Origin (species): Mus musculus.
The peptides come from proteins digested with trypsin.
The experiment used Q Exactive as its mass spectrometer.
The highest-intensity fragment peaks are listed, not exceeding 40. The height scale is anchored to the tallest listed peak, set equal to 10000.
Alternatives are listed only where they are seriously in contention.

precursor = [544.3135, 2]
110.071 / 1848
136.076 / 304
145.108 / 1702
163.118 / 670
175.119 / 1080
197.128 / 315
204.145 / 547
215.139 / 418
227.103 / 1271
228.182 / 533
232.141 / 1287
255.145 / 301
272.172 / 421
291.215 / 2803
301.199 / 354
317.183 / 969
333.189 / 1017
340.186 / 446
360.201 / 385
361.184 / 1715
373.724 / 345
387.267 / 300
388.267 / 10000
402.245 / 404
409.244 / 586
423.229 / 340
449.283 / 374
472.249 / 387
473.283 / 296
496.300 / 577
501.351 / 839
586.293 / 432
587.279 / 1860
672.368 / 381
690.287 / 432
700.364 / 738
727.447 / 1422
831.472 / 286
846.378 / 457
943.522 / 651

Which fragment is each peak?
y1 = 291.215, y2 = 388.267, y5 = 727.447, b1 = 232.141, b2 = 361.184, b5 = 700.364, a1 = 204.145, a2 = 333.189, a5 = 672.368, internal-PE = 227.103, internal-ELP = 340.186, intact tag = 145.108

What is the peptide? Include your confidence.
[iTRAQ4plex]-SELPEPK[iTRAQ4plex], probability 90%

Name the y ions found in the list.
y1, y2 and y5.